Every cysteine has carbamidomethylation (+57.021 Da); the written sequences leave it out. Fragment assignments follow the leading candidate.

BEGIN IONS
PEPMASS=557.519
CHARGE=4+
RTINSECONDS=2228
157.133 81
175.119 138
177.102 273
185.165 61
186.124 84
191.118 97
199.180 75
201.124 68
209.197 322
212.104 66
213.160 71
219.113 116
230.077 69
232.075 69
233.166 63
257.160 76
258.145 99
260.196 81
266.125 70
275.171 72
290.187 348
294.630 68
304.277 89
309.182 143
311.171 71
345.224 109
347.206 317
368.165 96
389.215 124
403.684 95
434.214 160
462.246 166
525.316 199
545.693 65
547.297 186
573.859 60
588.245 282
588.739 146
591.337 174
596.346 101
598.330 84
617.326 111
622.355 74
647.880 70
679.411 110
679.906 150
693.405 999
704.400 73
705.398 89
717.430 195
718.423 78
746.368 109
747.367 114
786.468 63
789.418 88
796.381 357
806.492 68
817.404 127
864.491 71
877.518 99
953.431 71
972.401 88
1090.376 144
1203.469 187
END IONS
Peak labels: y2 260.20; y4 525.32; y5 596.35; y6 693.41; y6(2+) 347.21; y7 806.49; y8 877.52; b2 232.08; b9 1090.38; b9(2+) 545.69; b10 1203.47; internal-GLFA 389.22; internal-PAHQ 434.21; internal-PAHQL 547.30
Peptide call: ACNQHCFDGLFALPAHQLK
Match confidence: 0.99
Modifications: only the fixed ones; Explained intensity: 32%; Bond coverage: 9 of 18; Source protein: Putative exportin 1 (TGGT1_249530, S7V0R9); Residues: 906-924; Protein's organism: Toxoplasma gondii; Neutral mass: 2226.047 Da; Order taken from the database: A1-C2, N3-G9, H16-Q17, L18-K19

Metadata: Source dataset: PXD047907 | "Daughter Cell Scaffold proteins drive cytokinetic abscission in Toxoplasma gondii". Taxon: Toxoplasma gondii GT1. Conditions of this sample: material: tachyzoites. The peptides come from proteins digested with trypsin. The measurements were made on Q Exactive.